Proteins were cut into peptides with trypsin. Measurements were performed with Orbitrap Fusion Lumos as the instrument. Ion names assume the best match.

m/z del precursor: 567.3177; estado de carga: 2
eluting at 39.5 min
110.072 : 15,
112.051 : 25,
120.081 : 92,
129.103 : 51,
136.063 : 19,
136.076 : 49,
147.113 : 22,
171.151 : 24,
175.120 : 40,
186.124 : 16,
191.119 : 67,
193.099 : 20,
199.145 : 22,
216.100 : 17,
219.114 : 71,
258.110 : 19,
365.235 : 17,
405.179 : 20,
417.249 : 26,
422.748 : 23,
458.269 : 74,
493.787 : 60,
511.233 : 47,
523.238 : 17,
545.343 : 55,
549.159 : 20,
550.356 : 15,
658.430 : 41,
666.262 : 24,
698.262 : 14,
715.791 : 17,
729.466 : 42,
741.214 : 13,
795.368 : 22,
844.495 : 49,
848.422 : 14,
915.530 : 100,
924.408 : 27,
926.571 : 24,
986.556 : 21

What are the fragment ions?
Imm-F at 120.081; y1+ at 175.120; a2+ at 191.119; b2+ at 219.114; AAD internal at 258.110; y6++ at 365.235; b4+ at 405.179; y3+ at 417.249; y7++ at 422.748; y8++ at 458.269; y9++ at 493.787; y4+ at 545.343; y5+ at 658.430; y6+ at 729.466; y7+ at 844.495; y8+ at 915.530

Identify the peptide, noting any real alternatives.
FAADAIKLER
Match probability: 0.99

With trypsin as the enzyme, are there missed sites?
After K7; 1 in total.

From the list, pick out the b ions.
b2 and b4.